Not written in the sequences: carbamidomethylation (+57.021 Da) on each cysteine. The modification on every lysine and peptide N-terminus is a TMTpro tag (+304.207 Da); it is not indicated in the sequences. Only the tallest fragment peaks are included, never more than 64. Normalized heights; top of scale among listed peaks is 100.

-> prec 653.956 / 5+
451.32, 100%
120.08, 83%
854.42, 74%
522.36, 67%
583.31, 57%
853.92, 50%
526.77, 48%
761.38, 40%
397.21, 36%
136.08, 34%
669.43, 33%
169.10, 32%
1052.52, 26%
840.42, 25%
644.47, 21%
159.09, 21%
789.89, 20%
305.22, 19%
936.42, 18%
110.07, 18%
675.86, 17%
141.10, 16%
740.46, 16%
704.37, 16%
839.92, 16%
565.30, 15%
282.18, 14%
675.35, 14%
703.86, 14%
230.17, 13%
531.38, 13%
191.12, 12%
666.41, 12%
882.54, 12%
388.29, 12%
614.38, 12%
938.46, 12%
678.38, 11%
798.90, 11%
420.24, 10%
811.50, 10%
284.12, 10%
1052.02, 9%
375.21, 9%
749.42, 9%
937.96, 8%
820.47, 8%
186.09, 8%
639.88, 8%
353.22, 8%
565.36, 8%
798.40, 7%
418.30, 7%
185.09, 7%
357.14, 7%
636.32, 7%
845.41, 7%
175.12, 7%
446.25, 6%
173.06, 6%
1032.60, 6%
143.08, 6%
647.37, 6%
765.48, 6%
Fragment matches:
451.32 y1 +K
522.36 y2 +A
669.43 y3 +F
740.46 y4 +A
811.50 y5 +A
882.54 y6 +A
420.24 b1 +D
526.77 b6^2
675.35 b9^2 +LPS
703.86 b10^2 +G
761.38 b11^2 +D
789.89 b12^2 +G
853.92 b13^2 +Q
937.96 b15^2 +PA
1052.02 b17^2 +LD
565.30 b2-H2O
141.10 int PA-CO
143.08 int AA
169.10 int PA
173.06 int GD
185.09 int PS
186.09 int GQ
282.18 int PAL
284.12 int DPA
353.22 int PAIA
357.14 int PSGD
397.21 int PALD
120.08 immonium F
136.08 immonium Y
305.22 tag ion
675.86 b9^2 M+1
704.37 b10^2 M+1
854.42 b13^2 M+1
938.46 b15^2 M+1
Match: DYTRPDLPSGDGQPALDPAIAAAFAK - near certain, 99%
Molecular formula: C134[13C]14H231N33[15N]4O45; Monoisotopic mass: 3264.7276 Da; Share of listed intensity explained: 69%; Bond coverage: 15 of 25; Species: Homo sapiens; Measured neutral mass: 3264.744 Da

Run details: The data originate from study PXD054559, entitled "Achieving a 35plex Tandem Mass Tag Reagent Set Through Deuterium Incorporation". Source species: Homo sapiens. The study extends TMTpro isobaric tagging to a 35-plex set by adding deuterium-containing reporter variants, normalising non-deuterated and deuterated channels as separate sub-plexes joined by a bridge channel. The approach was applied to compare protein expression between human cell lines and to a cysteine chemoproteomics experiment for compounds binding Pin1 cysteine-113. Sample conditions: material: cells. The proteins were cleaved with trypsin. For these spectra the fragmentation method was HCD.